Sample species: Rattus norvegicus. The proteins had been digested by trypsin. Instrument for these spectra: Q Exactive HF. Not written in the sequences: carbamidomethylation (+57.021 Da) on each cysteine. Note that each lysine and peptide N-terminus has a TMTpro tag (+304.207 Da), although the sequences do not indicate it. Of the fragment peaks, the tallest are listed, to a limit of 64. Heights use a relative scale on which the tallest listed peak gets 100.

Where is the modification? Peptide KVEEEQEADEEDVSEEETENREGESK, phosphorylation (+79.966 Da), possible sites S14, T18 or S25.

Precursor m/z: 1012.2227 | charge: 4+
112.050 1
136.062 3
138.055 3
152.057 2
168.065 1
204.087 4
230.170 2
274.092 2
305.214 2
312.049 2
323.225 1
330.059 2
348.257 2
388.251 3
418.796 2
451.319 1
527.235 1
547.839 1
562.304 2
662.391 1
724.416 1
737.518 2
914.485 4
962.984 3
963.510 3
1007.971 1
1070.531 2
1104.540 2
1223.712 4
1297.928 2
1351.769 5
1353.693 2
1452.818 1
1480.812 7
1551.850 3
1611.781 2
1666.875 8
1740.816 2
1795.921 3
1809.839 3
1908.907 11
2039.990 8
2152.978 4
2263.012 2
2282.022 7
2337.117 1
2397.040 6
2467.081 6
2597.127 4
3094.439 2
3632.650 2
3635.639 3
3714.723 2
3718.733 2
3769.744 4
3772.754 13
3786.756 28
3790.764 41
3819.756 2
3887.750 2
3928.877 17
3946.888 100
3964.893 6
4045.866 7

S14 is the modified position, so the peptide reads KVEEEQEADEEDVS(ph)EEETENREGESK. ion(s): y(9) at 1353.693, y(11) at 1611.781 and y(12) at 1740.816 | fits: S14 | does not fit: T18. y(9) at 1353.693, y(11) at 1611.781 and y(12) at 1740.816 can be matched with the modification on S14, but not with it on S25.

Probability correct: 99%
Labelled peaks: 305.214 [cleaved tag], 418.796 [b(2)^2+], 451.319 [y(1)], 547.839 [b(4)^2+], 562.304 [y(7)^2+], 724.416 [y(4)], 737.518 [b(1)], 962.984 [b(11)^2+], 1007.971 [p-NH3^4+], 1104.540 [b(14)-H3PO4^2+], 1223.712 [b(5)], 1351.769 [b(6)], 1353.693 [y(9)], 1452.818 [a(7)], 1480.812 [b(7)], 1551.850 [b(8)], 1611.781 [y(11)], 1666.875 [b(9)], 1740.816 [y(12)], 1795.921 [b(10)], 1809.839 [y(13)-H3PO4], 1908.907 [y(14)-H3PO4], 2039.990 [b(12)], 2152.978 [y(16)-H3PO4], 2282.022 [y(17)-H3PO4], 2337.117 [b(15)-H3PO4], 2397.040 [y(18)-H3PO4], 2597.127 [y(20)-H3PO4], 4045.866 [p]